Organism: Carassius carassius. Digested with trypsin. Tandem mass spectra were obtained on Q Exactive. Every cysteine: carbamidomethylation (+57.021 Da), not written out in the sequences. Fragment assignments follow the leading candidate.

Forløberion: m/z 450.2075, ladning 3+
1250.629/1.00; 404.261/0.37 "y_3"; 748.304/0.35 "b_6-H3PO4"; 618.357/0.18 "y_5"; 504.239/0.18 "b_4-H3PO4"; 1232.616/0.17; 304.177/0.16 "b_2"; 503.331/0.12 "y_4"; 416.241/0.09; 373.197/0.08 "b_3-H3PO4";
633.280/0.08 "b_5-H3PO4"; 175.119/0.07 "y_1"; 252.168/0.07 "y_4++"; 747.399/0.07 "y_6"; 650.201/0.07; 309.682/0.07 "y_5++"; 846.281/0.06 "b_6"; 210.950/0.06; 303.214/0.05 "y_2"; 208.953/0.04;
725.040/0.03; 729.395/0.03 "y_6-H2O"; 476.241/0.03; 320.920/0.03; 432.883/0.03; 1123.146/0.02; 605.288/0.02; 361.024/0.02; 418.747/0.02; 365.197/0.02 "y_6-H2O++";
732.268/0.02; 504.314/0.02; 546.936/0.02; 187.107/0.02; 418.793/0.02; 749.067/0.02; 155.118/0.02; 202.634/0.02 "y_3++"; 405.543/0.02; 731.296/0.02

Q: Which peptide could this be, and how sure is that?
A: RFS(ph)MEDVTKR
Chance of being right: 99%

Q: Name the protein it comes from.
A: cyclin-dependent kinase (LOC113110849, A0A6P6QBE1, Carassius auratus), residues 117 to 126 (other genes whose proteins hold it: 1).

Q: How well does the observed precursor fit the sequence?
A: Theoretical m/z 450.2075; mass error 0.0 ppm.

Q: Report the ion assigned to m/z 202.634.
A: The ion observed at m/z 202.634 is y_3++. It represents the last 3 residues (TKR), charge 2+.